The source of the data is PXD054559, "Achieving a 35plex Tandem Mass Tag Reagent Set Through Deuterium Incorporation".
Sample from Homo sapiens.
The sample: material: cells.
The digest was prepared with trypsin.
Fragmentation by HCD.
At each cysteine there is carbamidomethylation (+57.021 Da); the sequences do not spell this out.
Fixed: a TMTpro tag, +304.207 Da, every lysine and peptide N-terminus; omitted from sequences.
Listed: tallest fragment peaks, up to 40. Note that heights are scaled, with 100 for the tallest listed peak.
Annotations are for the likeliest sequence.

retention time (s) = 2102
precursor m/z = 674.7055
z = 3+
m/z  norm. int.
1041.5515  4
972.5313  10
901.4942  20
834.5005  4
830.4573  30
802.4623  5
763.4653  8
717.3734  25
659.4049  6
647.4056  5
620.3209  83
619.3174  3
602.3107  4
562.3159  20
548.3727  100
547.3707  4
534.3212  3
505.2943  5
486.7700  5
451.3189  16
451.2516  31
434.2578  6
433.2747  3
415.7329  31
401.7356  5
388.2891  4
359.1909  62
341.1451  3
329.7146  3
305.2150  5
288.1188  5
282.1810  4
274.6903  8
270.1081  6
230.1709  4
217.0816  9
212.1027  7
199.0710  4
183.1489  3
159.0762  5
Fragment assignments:
m/z 451.3189: y1
m/z 548.3727: y2
m/z 274.6903: y2++
m/z 763.4653: y4
m/z 834.5005: y5
m/z 434.2578: b1
m/z 505.2943: b2
m/z 620.3209: b3
m/z 717.3734: b4
m/z 830.4573: b5
m/z 901.4942: b6
m/z 972.5313: b7
m/z 659.4049: y3-NH3
m/z 602.3107: b3-H2O
m/z 1041.5515: b8-H2O
m/z 802.4623: a5
m/z 159.0762: AS internal
m/z 199.0710: SE-H2O internal
m/z 217.0816: SE internal
m/z 270.1081: ASE-H2O internal
m/z 282.1810: PLA internal
m/z 288.1188: ASE internal
m/z 305.2150: whole tag
Rank 1: EADPLAASEASQPK
Probability: 0.99
PTMs: only the fixed ones
Molecular formula: C75[13C]14H146N18[15N]4O30
Monoisotopic mass: 2021.0926 Da
Cleavages seen: 11 of 13
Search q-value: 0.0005
Measured neutral mass: 2021.095 Da